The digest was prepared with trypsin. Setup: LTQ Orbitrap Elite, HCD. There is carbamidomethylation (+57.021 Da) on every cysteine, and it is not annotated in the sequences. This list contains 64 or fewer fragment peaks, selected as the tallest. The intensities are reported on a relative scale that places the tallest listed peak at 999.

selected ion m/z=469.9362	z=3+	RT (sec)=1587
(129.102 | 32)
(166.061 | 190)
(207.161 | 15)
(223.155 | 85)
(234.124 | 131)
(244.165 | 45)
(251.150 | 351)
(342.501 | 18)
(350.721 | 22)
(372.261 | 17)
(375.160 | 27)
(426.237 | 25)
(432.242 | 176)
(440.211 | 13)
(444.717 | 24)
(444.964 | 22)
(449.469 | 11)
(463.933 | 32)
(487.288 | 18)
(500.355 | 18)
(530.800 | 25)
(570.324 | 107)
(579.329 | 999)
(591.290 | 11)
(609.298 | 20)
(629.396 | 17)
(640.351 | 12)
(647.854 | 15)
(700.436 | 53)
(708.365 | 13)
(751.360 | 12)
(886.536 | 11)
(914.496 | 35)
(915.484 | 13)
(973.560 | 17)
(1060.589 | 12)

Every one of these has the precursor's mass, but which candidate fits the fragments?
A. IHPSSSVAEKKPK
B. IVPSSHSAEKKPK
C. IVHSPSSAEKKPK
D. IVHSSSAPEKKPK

IHPSSSVAEKKPK (A).

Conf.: almost certain, 99%
Fragment assignments:
129.102	y1-H2O
223.155	a2
244.165	y2
251.150	b2
350.721	y6++
372.261	y3
432.242	y12+++
463.933	precursor-H2O+++
487.288	y9++
500.355	y4
530.800	y10++
570.324	y11-H2O++
579.329	y11++
591.290	b6-H2O
609.298	b6
629.396	y5
647.854	y12++
700.436	y6
708.365	b7
886.536	y8
973.560	y9
1060.589	y10